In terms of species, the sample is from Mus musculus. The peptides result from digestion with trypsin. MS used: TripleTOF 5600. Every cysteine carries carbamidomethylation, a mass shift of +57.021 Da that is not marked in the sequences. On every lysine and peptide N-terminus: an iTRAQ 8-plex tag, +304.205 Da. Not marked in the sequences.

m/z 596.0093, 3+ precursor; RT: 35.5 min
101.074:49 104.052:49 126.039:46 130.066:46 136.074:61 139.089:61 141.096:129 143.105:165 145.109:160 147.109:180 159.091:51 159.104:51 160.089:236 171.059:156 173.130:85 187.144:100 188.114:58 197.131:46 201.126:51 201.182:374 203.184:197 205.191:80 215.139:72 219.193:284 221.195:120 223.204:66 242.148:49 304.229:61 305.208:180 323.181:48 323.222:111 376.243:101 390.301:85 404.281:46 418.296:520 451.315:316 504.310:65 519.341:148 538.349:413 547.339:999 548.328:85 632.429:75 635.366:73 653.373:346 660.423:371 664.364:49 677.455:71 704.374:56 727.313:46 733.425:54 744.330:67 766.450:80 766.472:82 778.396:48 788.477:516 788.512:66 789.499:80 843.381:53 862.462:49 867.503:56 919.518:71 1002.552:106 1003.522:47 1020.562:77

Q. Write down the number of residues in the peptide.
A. Length: 10 residues.

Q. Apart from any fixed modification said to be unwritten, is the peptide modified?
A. No.

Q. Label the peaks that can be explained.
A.
451.315	y1 +K
538.349	y2 +S
653.373	y3 +D
766.450	y4 +L
867.503	y5 +T
418.296	b1 +I
547.339	b2 +E
660.423	b3 +L
788.477	b4 +Q
919.518	b5 +M
1020.562	b6 +T
635.366	y3-H2O
1002.552	b6-H2O
1003.522	b6-NH3
390.301	a1
519.341	a2
632.429	a3
187.144	int TL-CO
215.139	int TL
242.148	int LQ
104.052	Imm-M

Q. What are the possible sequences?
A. {"IELQMTLDSK": "99%"}